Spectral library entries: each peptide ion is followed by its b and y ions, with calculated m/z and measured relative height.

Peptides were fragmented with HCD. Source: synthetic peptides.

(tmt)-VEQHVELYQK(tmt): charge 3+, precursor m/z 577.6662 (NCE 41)
• 329.239 → 11 b1
• 362.203 → 44 b4++
• 376.276 → 28 y1
• 411.737 → 10 b5++
• 458.281 → 39 b2
• 476.258 → 12 b6++
• 504.334 → 23 y2
• 532.801 → 1 b7++
• 586.340 → 100 b3
• 637.359 → 2 y8++
• 667.398 → 25 y3
• 723.399 → 20 b4
• 780.482 → 11 y4
• 822.467 → 3 b5
• 909.524 → 12 y5
• 951.510 → 2 b6
• 1008.593 → 2 y6

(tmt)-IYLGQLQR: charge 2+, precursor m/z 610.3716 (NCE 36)
• 175.119 → 88 y1
• 303.178 → 8 y2
• 343.254 → 68 b1
• 416.262 → 10 y3
• 506.318 → 45 b2
• 544.320 → 4 y4
• 601.342 → 32 y5
• 619.402 → 46 b3
• 676.423 → 40 b4
• 714.426 → 30 y6
• 804.482 → 87 b5
• 877.489 → 100 y7
• 917.566 → 29 b6
• 1045.624 → 22 b7

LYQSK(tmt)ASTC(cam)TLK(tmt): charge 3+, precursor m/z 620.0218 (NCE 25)
• 277.155 → 22 b2
• 375.723 → 16 y4++
• 376.276 → 78 y1
• 405.213 → 23 b3
• 425.255 → 26 b5++
• 426.247 → 14 y5++
• 460.774 → 30 b6++
• 489.360 → 51 y2
• 504.290 → 23 b7++
• 590.407 → 75 y3
• 683.910 → 36 y8++
• 727.426 → 100 y9++
• 741.895 → 12 b11++
• 750.438 → 89 y4
• 791.455 → 91 y10++
• 851.486 → 95 y5
• 920.540 → 17 b6
• 938.518 → 60 y6
• 1007.572 → 11 b7
• 1009.555 → 48 y7
• 1108.620 → 12 b8

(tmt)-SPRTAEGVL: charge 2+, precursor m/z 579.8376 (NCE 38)
• 132.102 → 36 y1
• 231.170 → 20 y2
• 288.192 → 2 y3
• 317.202 → 49 b1
• 336.206 → 15 b4++
• 371.724 → 13 b5++
• 417.234 → 1 y4
• 436.245 → 100 b6++
• 464.756 → 100 b7++
• 514.290 → 93 b8++
• 570.356 → 5 b3
• 671.404 → 1 b4
• 742.441 → 2 b5
• 842.473 → 36 y8
• 871.484 → 6 b6
• 928.505 → 16 b7
• 1027.573 → 7 b8

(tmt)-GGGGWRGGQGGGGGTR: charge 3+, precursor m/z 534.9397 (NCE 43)
• 175.119 → 100 y1
• 276.167 → 7 y2
• 333.188 → 12 y3
• 344.213 → 7 b2
• 390.210 → 21 y4
• 400.722 → 9 b6++
• 401.235 → 23 b3
• 447.231 → 21 y5
• 457.743 → 9 b8++
• 458.256 → 89 b4
• 504.252 → 28 y6
• 521.773 → 9 b9++
• 550.283 → 12 b10++
• 561.274 → 77 y7
• 578.794 → 18 b11++
• 607.305 → 21 b12++
• 630.303 → 7 y14++
• 635.816 → 30 b13++
• 644.335 → 33 b5
• 658.814 → 14 y15++
• 664.326 → 44 b14++
• 689.333 → 14 y8
• 714.850 → 47 b15++
• 746.354 → 19 y9
• 803.375 → 96 y10

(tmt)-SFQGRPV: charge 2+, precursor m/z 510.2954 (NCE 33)
• 215.139 → 49 y2
• 317.202 → 8 b1
• 403.230 → 100 b5++
• 428.262 → 3 y4
• 451.756 → 5 b6++
• 464.271 → 12 b2
• 556.320 → 5 y5
• 592.329 → 14 b3
• 649.351 → 11 b4
• 703.389 → 8 y6
• 805.452 → 2 b5

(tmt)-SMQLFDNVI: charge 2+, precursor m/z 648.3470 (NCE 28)
• 132.102 → 3 y1
• 231.170 → 10 y2
• 317.202 → 2 b1
• 448.243 → 4 b2
• 576.301 → 39 b3
• 689.385 → 100 b4
• 836.454 → 37 b5
• 951.481 → 41 b6
• 1065.524 → 74 b7
• 1164.592 → 4 b8

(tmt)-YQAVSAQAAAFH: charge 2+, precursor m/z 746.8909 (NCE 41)
• 156.077 → 100 y1
• 303.145 → 17 y2
• 374.182 → 4 y3
• 393.234 → 14 b1
• 445.219 → 2 y4
• 516.257 → 1 y5
• 521.292 → 27 b2
• 592.329 → 40 b3
• 691.398 → 37 b4
• 778.430 → 25 b5
• 849.467 → 15 b6
• 977.525 → 15 b7
• 1048.562 → 10 b8
• 1119.600 → 5 b9
• 1190.637 → 1 b10

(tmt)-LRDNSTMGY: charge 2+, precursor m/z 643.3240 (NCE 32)
• 182.081 → 48 y1
• 239.103 → 65 y2
• 343.254 → 5 b1
• 364.716 → 13 b4++
• 370.143 → 18 y3
• 408.232 → 17 b5++
• 458.756 → 70 b6++
• 471.191 → 2 y4
• 499.355 → 6 b2
• 524.276 → 96 b7++
• 552.787 → 100 b8++
• 614.382 → 29 b3
• 672.266 → 3 y6
• 728.425 → 7 b4
• 815.457 → 8 b5
• 916.505 → 48 b6
• 943.394 → 11 y8
• 1047.545 → 32 b7
• 1104.567 → 26 b8

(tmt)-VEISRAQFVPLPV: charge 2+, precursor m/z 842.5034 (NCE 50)
• 215.139 → 100 y2
• 329.239 → 31 b1
• 443.271 → 4 b6++
• 458.281 → 67 b2
• 507.301 → 9 b7++
• 571.365 → 29 b3
• 580.835 → 2 b8++
• 658.397 → 14 b4
• 814.498 → 4 b5
• 885.536 → 7 b6
• 1013.594 → 3 b7
• 1160.662 → 1 b8

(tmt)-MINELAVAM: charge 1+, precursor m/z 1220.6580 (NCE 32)
• 361.211 → 22 b1
• 474.295 → 17 b2
• 588.338 → 16 b3
• 717.380 → 64 b4
• 830.464 → 72 b5
• 901.501 → 100 b6
• 1000.570 → 53 b7
• 1071.607 → 22 b8